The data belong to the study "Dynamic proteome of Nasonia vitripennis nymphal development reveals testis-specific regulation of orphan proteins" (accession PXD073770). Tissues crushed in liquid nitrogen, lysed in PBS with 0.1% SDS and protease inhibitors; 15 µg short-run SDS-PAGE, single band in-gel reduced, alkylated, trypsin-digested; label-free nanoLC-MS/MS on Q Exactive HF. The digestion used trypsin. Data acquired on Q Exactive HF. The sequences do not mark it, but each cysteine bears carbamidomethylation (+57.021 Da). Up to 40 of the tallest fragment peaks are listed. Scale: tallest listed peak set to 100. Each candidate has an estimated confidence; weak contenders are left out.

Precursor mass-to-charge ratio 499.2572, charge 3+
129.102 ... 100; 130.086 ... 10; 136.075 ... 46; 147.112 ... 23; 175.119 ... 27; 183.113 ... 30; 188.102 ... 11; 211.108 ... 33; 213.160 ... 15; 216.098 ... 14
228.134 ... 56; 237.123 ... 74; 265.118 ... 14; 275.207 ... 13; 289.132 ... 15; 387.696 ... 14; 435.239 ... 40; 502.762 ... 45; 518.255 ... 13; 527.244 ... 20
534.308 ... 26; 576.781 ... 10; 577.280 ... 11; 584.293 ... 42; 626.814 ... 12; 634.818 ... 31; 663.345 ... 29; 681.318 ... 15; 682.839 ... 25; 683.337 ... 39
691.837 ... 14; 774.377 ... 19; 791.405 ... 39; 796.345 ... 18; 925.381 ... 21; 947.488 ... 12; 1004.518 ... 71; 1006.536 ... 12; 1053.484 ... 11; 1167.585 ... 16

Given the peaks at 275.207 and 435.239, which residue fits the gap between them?
The gap comes to 160.032. The residue that fits is cysteine (C) with carbamidomethylation, residue mass 160.031.

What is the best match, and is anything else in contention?
LNTYGGVQEVCKK [99%]

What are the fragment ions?
y1 = 147.112; y2 = 275.207; y3 = 435.239; y4 = 534.308; y5 = 663.345; y6 = 791.405; y8 = 947.488; y9 = 1004.518; y9++ = 502.762; y10 = 1167.585; y10++ = 584.293; y11++ = 634.818; y12++ = 691.837; b2 = 228.134; y1-H2O = 129.102; y1-NH3 = 130.086; y6-NH3 = 774.377; y6-NH3++ = 387.696; y12-H2O++ = 682.839; b2-NH3 = 211.108; int. NT-CO = 188.102; int. NT = 216.098; int. TY-CO = 237.123; int. TY = 265.118; int. CK = 289.132; Imm-Y = 136.075; y12-H2O++ isotope = 683.337
Probable co-eluting peptide: KLVVKEDYDVER/3 at m/z 498.27, with y1 = 175.119; y4 = 518.255; y5 = 681.318; y6 = 796.345; y8 = 1053.484